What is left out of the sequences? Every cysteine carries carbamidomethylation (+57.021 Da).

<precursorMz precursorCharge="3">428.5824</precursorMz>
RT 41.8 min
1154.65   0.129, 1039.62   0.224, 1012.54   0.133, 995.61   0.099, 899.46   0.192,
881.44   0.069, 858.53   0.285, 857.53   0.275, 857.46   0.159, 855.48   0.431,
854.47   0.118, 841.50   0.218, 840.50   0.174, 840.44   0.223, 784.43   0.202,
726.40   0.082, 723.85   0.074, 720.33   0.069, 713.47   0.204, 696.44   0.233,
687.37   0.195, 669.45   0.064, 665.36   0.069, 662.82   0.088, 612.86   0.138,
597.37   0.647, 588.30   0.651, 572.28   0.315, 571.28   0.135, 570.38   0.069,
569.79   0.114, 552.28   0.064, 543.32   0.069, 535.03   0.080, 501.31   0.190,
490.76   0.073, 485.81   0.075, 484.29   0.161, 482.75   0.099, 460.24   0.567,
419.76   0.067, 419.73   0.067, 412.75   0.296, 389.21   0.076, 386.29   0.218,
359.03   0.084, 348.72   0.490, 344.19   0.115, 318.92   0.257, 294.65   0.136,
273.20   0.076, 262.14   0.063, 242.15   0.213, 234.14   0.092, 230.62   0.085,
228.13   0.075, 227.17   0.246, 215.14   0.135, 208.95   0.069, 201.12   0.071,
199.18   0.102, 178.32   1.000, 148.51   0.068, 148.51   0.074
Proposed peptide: RVLDIVQPTDK
Confidence: 0.99
Lower-ranked matches: n/a
Mods: none | Chemical formula: C56H98N16O18 | Calculated monoisotopic mass: 1282.7245 Da | Mass error: +0.7 ppm | Share of listed intensity explained: 49% | Backbone bonds with an ion: 8 of 10 | Observed mass: 1282.725 Da | Residues whose order the peaks leave open: R1-V2, P8-T9
Annotated peaks: 228.13 is VQ internal; 230.62 is y4 2+; 262.14 is y2; 273.20 is c2; 294.65 is y5 2+; 344.19 is y6 2+; 348.72 is b6 2+; 386.29 is c3; 412.75 is b7 2+; 460.24 is y4; 484.29 is b4; 501.31 is c4; 571.28 is y5-NH3; 572.28 is z5; 588.30 is y5; 597.37 is b5; 687.37 is y6; 696.44 is b6; 713.47 is c6; 784.43 is z7; 899.46 is z8; 1012.54 is z9; 1039.62 is c9; 1154.65 is c10

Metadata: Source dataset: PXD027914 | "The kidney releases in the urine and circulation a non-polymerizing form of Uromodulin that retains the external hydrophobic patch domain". Experimental condition: organism: Homo sapiens; method: Orbitrap Fusion Lumos, trypsin digest, EThcD. The digestion used trypsin. Which fragmentation method? EThcD.